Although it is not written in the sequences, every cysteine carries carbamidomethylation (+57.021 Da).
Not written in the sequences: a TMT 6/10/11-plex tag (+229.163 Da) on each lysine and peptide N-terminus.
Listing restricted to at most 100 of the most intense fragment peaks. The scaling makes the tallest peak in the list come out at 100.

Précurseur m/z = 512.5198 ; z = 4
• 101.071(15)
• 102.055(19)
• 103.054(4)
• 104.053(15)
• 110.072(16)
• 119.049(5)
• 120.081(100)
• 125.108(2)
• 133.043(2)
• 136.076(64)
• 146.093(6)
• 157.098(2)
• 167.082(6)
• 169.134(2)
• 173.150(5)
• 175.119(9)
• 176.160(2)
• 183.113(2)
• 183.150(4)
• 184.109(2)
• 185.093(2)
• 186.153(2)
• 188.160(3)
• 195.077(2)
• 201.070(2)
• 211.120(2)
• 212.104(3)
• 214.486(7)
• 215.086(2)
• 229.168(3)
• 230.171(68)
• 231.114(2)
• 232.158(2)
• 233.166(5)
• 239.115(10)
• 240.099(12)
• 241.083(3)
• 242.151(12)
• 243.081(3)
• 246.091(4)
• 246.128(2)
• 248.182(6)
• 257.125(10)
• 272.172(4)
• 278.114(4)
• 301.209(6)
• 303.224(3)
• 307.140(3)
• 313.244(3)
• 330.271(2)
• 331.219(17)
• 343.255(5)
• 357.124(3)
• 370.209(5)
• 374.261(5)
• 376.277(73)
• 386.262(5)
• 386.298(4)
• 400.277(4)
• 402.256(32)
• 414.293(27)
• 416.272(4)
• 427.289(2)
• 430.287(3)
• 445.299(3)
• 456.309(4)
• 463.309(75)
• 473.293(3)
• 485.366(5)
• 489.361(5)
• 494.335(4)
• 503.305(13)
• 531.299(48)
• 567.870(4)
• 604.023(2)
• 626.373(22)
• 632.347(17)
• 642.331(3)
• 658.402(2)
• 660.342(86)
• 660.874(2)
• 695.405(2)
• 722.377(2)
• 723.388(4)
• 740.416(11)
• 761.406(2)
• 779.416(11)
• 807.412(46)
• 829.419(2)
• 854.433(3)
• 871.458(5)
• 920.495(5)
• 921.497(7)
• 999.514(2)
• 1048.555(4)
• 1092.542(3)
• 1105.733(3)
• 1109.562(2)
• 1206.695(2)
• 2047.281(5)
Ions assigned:
101.071: imm(Q)
102.055: imm(E)
104.053: imm(M)
120.081: imm(F)
136.076: imm(Y)
230.171: whole tag
232.158: y2++
242.151: internal LQ
246.091: internal MN
257.125: internal QQ
278.114: internal NY
303.224: a1+
331.219: b1+
370.209: internal LQQ
374.261: a2+
376.277: y1+
402.256: b2+
445.299: y2-H2O+
463.309: y2+
503.305: a3+
531.299: b3+
626.373: y3+
632.347: a4+
642.331: b4-H2O+
660.342: b4+
723.388: y4-NH3+
740.416: y4+
779.416: a5+
807.412: b5+
854.433: y5-NH3+
871.458: y5+
920.495: b6+
999.514: y6+
1048.555: b7+
1109.562: y7-H2O+
Rank 1: TAEEFLQQMNYSK
How sure: 99%
Explained intensity: 75% | Cleavages seen: 12 of 12 | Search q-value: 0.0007 | Protein match: Scinderin (SCIN, Q9Y6U3) | Protein positions: 312-324 | Species: Homo sapiens | Residues whose order the peaks leave open: none

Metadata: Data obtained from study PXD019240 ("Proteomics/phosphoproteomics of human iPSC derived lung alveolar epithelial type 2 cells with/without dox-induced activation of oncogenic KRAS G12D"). The sample is from Homo sapiens. Conditions of this sample: strain: iPSC line with NKX2-1 GFP and SFTPC tdTomato reporters; material: iPSC-derived alveolar epithelial type 2 cells; genotype: doxycycline-inducible KRAS G12D in AAVS1; extract: whole proteome; tmt mix: doxycycline vs vehicle. Digest: trypsin. For these measurements the instrument was Q Exactive HF-X. Where isotope peaks gave a fragment's charge, it was converted to its singly charged m/z.